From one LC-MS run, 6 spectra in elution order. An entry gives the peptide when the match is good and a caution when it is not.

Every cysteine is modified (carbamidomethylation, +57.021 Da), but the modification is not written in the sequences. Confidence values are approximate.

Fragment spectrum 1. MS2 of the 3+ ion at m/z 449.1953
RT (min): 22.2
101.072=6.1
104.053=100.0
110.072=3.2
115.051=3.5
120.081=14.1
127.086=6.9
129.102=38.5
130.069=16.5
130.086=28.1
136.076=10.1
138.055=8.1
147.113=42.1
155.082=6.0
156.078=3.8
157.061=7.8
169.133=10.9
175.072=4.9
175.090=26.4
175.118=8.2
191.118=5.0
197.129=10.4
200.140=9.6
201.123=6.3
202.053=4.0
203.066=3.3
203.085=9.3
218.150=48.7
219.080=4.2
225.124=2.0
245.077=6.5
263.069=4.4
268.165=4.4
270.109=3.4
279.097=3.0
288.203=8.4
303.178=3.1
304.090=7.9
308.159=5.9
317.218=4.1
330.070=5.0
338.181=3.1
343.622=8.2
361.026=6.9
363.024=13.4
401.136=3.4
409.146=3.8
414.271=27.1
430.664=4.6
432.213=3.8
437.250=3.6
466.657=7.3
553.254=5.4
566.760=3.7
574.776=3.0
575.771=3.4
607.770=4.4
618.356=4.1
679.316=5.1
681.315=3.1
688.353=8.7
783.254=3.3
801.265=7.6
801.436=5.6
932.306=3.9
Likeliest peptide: MAM(ox)DSLQDPVAK + an aluminium ion in place of three protons (+23.958 Da) (site open) [fair, 70%]; else M(ox)AMDSLQDPVAK and an aluminium ion in place of three protons (+23.958 Da), position not fixed by the fragments [speculative, 20%]
Localization is not certain.
Fragment ions (top candidate): [(101.072, "Imm-Q"), (104.053, "Imm-M"), (129.102, "y1-H2O+"), (130.086, "y1-NH3+"), (147.113, "y1+"), (169.133, "internal PV-CO"), (175.072, "internal DS-CO"), (175.090, "a2+"), (197.129, "internal PV"), (200.140, "y2-H2O+"), (201.123, "y2-NH3+"), (203.066, "internal DS"), (203.085, "b2+"), (218.150, "y2+"), (219.080, "internal AM(ox)"), (263.069, "internal M(ox)D"), (268.165, "internal PVA"), (317.218, "y3+"), (414.271, "y4+"), (432.213, "y8-H2O++"), (553.254, "y5+"), (575.771, "y11-CH4SO++"), (607.770, "y11++"), (681.315, "y6+"), (932.306, "b8+")]

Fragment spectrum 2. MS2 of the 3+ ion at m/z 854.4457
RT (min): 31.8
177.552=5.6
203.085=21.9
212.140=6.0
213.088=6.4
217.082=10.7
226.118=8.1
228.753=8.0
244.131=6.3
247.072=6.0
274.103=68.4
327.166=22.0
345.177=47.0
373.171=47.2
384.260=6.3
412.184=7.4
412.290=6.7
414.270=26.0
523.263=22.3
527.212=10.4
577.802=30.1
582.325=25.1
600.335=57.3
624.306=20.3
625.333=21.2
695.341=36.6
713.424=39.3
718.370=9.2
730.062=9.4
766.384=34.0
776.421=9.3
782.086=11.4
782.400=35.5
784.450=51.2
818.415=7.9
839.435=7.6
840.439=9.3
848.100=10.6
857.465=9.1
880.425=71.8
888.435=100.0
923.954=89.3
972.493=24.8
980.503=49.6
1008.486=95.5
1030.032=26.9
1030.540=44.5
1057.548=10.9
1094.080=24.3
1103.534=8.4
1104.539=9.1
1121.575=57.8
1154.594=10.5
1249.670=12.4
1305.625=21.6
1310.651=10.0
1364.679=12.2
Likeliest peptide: TDGVKVIAPDGAADKIQNAATGQYR selected as M+2 [firm, 99%]
Fragment ions: [(213.088, "internal PD"), (217.082, "b2+"), (244.131, "internal DK"), (274.103, "b3+"), (345.177, "a4+"), (373.171, "b4+"), (384.260, "internal GVKV"), (412.184, "internal PDGAA"), (412.290, "internal KVIA"), (523.263, "y4+"), (527.212, "internal PDGAAD"), (582.325, "b6-H2O+"), (600.335, "b6+"), (624.306, "y5+"), (625.333, "y11++"), (695.341, "y6+"), (713.424, "b7+"), (718.370, "y13++"), (766.384, "y7+"), (776.421, "b16++"), (782.400, "y15++"), (784.450, "b8+"), (840.439, "b17++"), (848.100, "precursor-NH3+++"), (880.425, "y8+"), (888.435, "y17++"), (923.954, "y18++"), (980.503, "y19++"), (1008.486, "y9+"), (1030.032, "y20++"), (1030.540, "y20++ 13C"), (1094.080, "y21++"), (1104.539, "y10-NH3+"), (1121.575, "y10+"), (1249.670, "y11+"), (1310.651, "b14+"), (1364.679, "y12+")]

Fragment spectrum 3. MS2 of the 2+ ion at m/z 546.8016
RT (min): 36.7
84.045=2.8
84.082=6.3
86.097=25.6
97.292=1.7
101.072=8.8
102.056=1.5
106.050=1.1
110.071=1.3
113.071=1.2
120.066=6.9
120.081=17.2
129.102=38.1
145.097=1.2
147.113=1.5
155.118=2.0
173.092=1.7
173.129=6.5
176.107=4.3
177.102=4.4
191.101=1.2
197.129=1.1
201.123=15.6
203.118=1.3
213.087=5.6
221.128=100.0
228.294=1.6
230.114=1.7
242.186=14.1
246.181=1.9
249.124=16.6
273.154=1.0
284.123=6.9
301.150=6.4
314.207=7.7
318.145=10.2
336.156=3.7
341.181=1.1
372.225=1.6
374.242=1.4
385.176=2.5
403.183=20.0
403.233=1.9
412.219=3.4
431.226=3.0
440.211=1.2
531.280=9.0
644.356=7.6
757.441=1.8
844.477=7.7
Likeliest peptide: TFSIIKPDAT [firm, 99%]
Fragment ions: [(84.082, "Imm-K-NH3"), (86.097, "Imm-L/I"), (102.056, "y1-H2O+"), (120.066, "y1+"), (120.081, "Imm-F"), (173.092, "y2-H2O+"), (173.129, "internal SI-CO"), (191.101, "y2+"), (201.123, "internal SI"), (213.087, "internal PD"), (221.128, "a2+"), (242.186, "internal IK"), (249.124, "b2+"), (284.123, "internal PDA"), (314.207, "internal SII"), (318.145, "b3-H2O+"), (336.156, "b3+"), (341.181, "internal KPD"), (385.176, "y4-H2O+"), (403.183, "y4+"), (412.219, "internal KPDA"), (431.226, "b4-H2O+"), (531.280, "y5+"), (644.356, "y6+"), (757.441, "y7+"), (844.477, "y8+")]

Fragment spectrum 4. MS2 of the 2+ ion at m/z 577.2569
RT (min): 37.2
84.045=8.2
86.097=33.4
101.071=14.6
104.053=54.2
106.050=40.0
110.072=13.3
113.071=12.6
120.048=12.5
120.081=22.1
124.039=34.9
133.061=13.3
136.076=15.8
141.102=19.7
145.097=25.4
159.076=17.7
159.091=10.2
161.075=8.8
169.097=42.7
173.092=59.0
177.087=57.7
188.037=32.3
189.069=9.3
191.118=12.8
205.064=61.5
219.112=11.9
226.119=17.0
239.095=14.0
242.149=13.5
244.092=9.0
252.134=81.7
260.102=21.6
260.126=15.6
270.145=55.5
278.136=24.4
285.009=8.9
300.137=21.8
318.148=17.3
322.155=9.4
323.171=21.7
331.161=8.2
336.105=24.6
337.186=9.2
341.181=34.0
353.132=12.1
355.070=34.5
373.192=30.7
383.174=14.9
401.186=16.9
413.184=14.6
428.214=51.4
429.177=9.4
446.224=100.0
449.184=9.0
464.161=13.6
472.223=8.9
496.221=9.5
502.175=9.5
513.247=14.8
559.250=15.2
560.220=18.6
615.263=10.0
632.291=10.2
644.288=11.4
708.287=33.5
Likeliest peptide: GM(ox)MQLMPATAS [fair, 75%]; else GMM(ox)QLMPATAS [speculative, 20%]
Localization is not certain.
Fragment ions (top candidate): [(84.045, "Imm-Q-NH3"), (86.097, "Imm-L/I"), (101.071, "Imm-Q"), (104.053, "Imm-M"), (106.050, "y1+"), (159.076, "y2-H2O+"), (177.087, "y2+"), (205.064, "b2+"), (252.134, "internal PAT-H2O"), (260.126, "y3-H2O+"), (270.145, "internal PAT"), (278.136, "y3+"), (300.137, "internal MPA"), (331.161, "y4-H2O+"), (336.105, "b3+"), (341.181, "internal PATA"), (373.192, "internal MQL"), (401.186, "internal MPAT"), (428.214, "y5-H2O+"), (446.224, "y5+"), (464.161, "b4+"), (513.247, "b5-CH4SO+"), (559.250, "y6-H2O+"), (560.220, "b5-NH3+"), (644.288, "b6-CH4SO+"), (708.287, "b6+")]

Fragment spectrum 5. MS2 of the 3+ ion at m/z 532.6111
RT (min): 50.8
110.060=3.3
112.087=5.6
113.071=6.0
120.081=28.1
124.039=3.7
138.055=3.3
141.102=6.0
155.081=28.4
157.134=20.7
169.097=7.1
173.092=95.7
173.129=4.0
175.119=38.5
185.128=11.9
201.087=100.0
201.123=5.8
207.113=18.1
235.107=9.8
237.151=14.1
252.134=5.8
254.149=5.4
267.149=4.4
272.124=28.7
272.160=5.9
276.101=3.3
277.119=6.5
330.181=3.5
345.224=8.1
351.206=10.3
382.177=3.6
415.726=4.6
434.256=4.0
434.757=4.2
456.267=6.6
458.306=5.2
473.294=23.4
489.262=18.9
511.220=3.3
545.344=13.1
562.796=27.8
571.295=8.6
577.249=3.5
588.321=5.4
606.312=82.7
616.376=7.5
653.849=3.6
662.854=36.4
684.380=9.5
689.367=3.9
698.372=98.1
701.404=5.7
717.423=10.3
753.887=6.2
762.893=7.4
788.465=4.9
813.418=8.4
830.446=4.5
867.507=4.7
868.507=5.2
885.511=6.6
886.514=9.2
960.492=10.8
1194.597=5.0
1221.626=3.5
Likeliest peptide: AEALSFFELDAARR [firm, 99%]
Fragment ions: [(112.087, "Imm-R-NH3"), (120.081, "Imm-F"), (157.134, "internal AL-CO"), (173.092, "a2+"), (173.129, "internal LS-CO"), (175.119, "y1+"), (185.128, "internal AL"), (201.087, "b2+"), (201.123, "internal LS"), (207.113, "internal SF-CO"), (235.107, "internal SF"), (237.151, "y4++"), (254.149, "internal ALS-H2O"), (272.124, "b3+"), (272.160, "internal ALS"), (277.119, "internal FE"), (351.206, "y6++"), (382.177, "internal SFF"), (415.726, "y7++"), (456.267, "y4-NH3+"), (473.294, "y4+"), (489.262, "y8++"), (511.220, "internal SFFE"), (562.796, "y9++"), (571.295, "y5-NH3+"), (588.321, "y5+"), (606.312, "y10++"), (653.849, "y11-H2O++"), (662.854, "y11++"), (684.380, "y6-NH3+"), (689.367, "y12-H2O++"), (698.372, "y12++"), (701.404, "y6+"), (753.887, "y13-H2O++"), (762.893, "y13++"), (813.418, "y7-NH3+"), (830.446, "y7+"), (960.492, "y8-NH3+"), (1194.597, "y10-NH3+")]

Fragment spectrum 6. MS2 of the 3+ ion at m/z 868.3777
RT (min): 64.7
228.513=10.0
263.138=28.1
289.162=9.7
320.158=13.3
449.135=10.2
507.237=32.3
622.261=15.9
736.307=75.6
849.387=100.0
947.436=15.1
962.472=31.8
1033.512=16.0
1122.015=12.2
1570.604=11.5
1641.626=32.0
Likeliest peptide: DDMSFNPTRDDFEALLNDSMGGR [good, 90%]
Fragment ions: [(289.162, "y3+"), (449.135, "b4+"), (507.237, "y5+"), (622.261, "y6+"), (736.307, "y7+"), (849.387, "y8+"), (947.436, "y17++"), (962.472, "y9+"), (1033.512, "y10+"), (1570.604, "b13+"), (1641.626, "b14+")]

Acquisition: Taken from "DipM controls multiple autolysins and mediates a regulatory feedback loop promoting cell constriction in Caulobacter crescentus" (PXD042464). The sample under study is from Caulobacter vibrioides. The study maps protein interaction partners of the cell-division regulator DipM and its autolysin targets in Caulobacter crescentus by crosslinking co-immunoprecipitation and mass spectrometry. These runs belong to the SdpA-FLAG bait experiment, in which the FLAG-tagged lytic transglycosylase SdpA is compared with an untagged SdpA control strain. Formaldehyde-crosslinked cells grown in M2G with xylose were lysed (French press, Triton X-100), anti-FLAG magnetic bead pull-down, on-bead trypsin digestion, C18 cleanup, LC-MS/MS on Q Exactive Plus. Conditions of this sample: strain: NA1000 derivative; material: cells; extract: anti-FLAG co-immunoprecipitation after formaldehyde crosslinking. enzyme=trypsin. These are HCD spectra acquired on Q Exactive Plus.